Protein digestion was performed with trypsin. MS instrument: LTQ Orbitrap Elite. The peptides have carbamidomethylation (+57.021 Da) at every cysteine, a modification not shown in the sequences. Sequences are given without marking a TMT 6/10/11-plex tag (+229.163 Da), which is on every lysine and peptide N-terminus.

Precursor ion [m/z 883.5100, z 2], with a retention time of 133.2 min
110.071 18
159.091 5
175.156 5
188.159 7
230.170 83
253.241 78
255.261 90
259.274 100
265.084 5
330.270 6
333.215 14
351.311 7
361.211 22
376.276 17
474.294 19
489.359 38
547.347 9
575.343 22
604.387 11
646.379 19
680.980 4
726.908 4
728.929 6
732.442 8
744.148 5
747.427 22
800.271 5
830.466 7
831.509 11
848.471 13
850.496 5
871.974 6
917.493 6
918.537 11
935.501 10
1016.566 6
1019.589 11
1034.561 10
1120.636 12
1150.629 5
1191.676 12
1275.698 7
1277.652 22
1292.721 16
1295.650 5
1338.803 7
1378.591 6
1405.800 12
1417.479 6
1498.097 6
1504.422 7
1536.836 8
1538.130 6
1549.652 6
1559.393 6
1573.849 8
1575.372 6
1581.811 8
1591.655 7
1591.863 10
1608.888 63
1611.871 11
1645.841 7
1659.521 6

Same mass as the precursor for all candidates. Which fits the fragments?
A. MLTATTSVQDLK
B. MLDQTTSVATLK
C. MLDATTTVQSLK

Answer: A
Matched b and y ions by option: 20 for A, 7 for B and 7 for C.

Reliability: 99%
Fragment annotation: 230.170 -> cleaved tag | 333.215 -> a1+ | 361.211 -> b1+ | 376.276 -> y1+ | 474.294 -> b2+ | 489.359 -> y2+ | 547.347 -> a3+ | 575.343 -> b3+ | 604.387 -> y3+ | 646.379 -> b4+ | 732.442 -> y4+ | 747.427 -> b5+ | 830.466 -> b6-H2O+ | 831.509 -> y5+ | 848.471 -> b6+ | 917.493 -> b7-H2O+ | 918.537 -> y6+ | 935.501 -> b7+ | 1016.566 -> b8-H2O+ | 1019.589 -> y7+ | 1034.561 -> b8+ | 1120.636 -> y8+ | 1191.676 -> y9+ | 1275.698 -> y10-NH3+ | 1277.652 -> b10+ | 1292.721 -> y10+ | 1405.800 -> y11+